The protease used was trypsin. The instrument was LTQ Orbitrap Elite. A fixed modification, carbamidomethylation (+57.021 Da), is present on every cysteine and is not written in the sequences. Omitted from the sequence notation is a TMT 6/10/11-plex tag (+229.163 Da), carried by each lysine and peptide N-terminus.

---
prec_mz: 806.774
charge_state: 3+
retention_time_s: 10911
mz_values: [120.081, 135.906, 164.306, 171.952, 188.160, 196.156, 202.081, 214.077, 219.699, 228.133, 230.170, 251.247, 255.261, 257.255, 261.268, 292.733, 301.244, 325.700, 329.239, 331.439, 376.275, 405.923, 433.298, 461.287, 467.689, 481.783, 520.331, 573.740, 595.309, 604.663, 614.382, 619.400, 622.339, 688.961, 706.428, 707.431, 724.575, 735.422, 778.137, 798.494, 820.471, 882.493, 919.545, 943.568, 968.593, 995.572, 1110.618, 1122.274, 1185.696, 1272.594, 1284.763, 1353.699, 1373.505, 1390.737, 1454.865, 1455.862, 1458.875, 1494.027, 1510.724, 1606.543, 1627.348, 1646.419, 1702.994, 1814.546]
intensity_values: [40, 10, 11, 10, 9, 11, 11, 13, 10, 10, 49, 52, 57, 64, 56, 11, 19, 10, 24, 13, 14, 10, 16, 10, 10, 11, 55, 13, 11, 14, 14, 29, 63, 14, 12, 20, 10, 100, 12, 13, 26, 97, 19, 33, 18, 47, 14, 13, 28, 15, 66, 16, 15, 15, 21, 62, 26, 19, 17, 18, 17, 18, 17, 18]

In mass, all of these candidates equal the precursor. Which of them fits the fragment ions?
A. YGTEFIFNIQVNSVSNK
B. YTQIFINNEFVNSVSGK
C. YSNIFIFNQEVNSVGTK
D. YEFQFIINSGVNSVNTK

The answer is B, YTQIFINNEFVNSVSGK. b and y ions matched in the spectrum: 1 for A, 11 for B, 1 for C and 1 for D.

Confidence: near certain
Peak identities:
| m/z | ion |
|---|---|
| 376.275 | y1 |
| 433.298 | y2 |
| 520.331 | y3 |
| 619.400 | y4 |
| 706.428 | y5 |
| 820.471 | y6 |
| 919.545 | y7 |
| 622.339 | b3 |
| 735.422 | b4 |
| 882.493 | b5 |
| 995.572 | b6 |
| 707.431 | a4 |
| 120.081 | immonium F |
| 230.170 | whole tag |